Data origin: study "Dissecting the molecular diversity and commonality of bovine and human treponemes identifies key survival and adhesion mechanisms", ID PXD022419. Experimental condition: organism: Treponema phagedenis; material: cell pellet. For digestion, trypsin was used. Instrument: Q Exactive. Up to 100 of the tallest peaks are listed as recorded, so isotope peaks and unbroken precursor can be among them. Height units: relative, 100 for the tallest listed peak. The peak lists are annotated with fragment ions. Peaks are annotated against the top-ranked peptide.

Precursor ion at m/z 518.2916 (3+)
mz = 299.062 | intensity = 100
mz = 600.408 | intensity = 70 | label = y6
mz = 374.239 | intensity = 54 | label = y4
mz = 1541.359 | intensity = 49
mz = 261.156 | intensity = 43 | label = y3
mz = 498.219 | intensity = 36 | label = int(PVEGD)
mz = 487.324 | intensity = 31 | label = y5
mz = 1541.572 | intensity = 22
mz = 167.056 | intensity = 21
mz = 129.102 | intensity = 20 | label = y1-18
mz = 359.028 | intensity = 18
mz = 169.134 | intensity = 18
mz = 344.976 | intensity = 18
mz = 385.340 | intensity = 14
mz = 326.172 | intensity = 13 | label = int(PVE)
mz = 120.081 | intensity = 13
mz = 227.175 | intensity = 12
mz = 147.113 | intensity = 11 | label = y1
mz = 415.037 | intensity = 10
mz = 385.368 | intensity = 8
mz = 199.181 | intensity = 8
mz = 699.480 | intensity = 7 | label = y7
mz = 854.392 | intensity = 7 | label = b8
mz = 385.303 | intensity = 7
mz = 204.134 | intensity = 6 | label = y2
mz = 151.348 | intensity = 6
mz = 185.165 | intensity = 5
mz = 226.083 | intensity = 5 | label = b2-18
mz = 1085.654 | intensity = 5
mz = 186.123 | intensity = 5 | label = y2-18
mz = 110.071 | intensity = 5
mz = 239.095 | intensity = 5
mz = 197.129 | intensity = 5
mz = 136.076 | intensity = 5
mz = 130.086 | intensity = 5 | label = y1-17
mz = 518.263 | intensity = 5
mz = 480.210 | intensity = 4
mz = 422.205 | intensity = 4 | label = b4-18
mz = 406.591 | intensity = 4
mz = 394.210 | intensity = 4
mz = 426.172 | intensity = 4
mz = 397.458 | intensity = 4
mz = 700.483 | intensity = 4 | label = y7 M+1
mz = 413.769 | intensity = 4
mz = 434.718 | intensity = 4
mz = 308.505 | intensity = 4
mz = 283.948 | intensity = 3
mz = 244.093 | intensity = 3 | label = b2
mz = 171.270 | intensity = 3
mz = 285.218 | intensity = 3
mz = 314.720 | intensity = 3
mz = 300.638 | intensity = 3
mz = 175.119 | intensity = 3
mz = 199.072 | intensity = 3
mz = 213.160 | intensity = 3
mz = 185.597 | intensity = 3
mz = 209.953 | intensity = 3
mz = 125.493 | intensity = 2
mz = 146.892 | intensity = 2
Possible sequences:
1) ENPVEGDLVLLLGGK, 0.99
Elemental formula: C69H117N17O23
Monoisotopic mass: 1551.8508 Da
Precursor error: +1.4 ppm
Matched intensity: 43%
Observed mass: 1551.853 Da